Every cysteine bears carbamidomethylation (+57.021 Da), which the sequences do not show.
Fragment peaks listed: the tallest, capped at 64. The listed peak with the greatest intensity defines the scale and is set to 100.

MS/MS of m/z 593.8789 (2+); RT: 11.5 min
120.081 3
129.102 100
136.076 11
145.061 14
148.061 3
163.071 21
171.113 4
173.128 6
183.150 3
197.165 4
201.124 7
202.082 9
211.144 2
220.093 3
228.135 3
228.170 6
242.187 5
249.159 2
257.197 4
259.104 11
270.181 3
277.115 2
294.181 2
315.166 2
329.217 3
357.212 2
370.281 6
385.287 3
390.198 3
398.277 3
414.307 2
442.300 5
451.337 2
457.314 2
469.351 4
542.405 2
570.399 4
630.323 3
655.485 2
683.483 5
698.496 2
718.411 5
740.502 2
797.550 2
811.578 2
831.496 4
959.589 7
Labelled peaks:
163.07  y2 +SG
220.09  y3 +G
277.12  y4 +G
390.20  y5 +L
718.41  y8 +KSI
831.50  y9 +L
959.59  y10 +K
228.17  b2 +VK
469.35  b4 +KL
145.06  y2-H2O
202.08  y3-H2O
259.10  y4-H2O
211.14  b2-NH3
451.34  b4-H2O
228.14  internal LGG
315.17  internal LGGS
329.22  internal LKS
370.28  internal KKL
442.30  internal LKSI
457.31  internal KLKS
Candidate sequences:
1. VKKLKSILGGSG - almost certain
Precursor error: -1.1 ppm; Cleavages seen: 7 of 11; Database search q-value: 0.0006; Protein match: Germin-like protein (11429465, G7L6U5); Measured neutral mass: 1185.743 Da; Stretches of unproven order: V1-K2, K5-I7, S11-G12

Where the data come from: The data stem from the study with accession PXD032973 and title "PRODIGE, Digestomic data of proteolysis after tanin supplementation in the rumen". Organism: Medicago x varia. No enzymatic digestion preceded the measurement of these peptides.